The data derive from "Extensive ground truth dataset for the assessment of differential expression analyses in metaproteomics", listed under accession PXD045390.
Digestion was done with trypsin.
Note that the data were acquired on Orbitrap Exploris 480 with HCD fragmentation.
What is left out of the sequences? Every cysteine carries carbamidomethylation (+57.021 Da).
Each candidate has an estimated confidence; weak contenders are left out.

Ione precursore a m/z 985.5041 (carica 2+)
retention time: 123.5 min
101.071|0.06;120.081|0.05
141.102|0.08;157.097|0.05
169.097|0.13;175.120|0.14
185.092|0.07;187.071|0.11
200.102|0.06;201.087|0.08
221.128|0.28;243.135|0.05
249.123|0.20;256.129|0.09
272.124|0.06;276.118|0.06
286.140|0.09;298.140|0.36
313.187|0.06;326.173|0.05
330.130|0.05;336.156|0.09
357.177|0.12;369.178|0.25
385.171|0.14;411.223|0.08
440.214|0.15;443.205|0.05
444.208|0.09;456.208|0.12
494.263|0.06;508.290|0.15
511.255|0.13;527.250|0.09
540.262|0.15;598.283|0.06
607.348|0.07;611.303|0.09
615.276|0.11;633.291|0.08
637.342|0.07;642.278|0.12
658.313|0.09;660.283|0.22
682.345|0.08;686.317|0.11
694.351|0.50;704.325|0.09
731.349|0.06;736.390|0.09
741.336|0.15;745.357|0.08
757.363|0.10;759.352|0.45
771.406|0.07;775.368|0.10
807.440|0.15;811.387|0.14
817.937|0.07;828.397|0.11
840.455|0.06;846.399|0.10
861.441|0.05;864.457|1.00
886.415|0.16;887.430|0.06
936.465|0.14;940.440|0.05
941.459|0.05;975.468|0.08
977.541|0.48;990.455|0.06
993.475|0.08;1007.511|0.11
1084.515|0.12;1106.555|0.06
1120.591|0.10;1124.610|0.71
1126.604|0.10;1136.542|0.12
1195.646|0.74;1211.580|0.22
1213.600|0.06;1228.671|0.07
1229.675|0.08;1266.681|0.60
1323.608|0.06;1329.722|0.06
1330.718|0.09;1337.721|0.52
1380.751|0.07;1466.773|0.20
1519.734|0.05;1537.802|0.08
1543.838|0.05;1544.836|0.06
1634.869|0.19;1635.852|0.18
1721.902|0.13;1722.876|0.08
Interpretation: TFSPAEAAAFIGIGEGYLR (99%)
Mods: none; Theoretical neutral mass: 1968.9945 Da; Explained intensity: 64%; Neutral mass: 1968.994 Da; Stretches of unproven order: T1-F2, Y17-L18
Fragment assignments: 864.457: y8, 1195.646: y11, 1124.610: y10, 1266.681: y12, 1337.721: y13, 694.351: y6, 977.541: y9, 298.140: int PAE, 221.128: a2, 369.178: int PAEA, 249.123: b2, 1466.773: y14, 1634.869: y16, 508.290: y4, 440.214: int PAEAA, 807.440: y7, 175.120: y1, 385.171: int SPAE, 511.255: int PAEAAA, 169.097: int PA, 1721.902: y17, 187.071: int GE, 686.317: b7-18, 828.397: b9-18, 615.276: b6-18, 757.363: b8-18, 846.399: b9, 775.368: b8, 256.129: int SPA, 704.325: b7, 336.156: b3, 633.291: b6, 975.468: b10-18, 1537.802: y15, 201.087: int AE, 993.475: b10, 141.102: int PA-28, 817.937: y16(2+), 637.342: y5, 185.092: int SP, 272.124: int AEA, 1106.555: b11, 1519.734: b16, 120.081: Imm-F, 157.097: int SP-28, 861.441: y17(2+)
Probably co-isolated: DLGASSEVPVEPALEEAAEG, 2+, precursor 985.47. Ions: 276.118: y3, 286.140: b3, 357.177: b4, 444.208: b5, 660.283: b7, 759.352: b8, 886.415: y9, 1084.515: b11, 1211.580: y12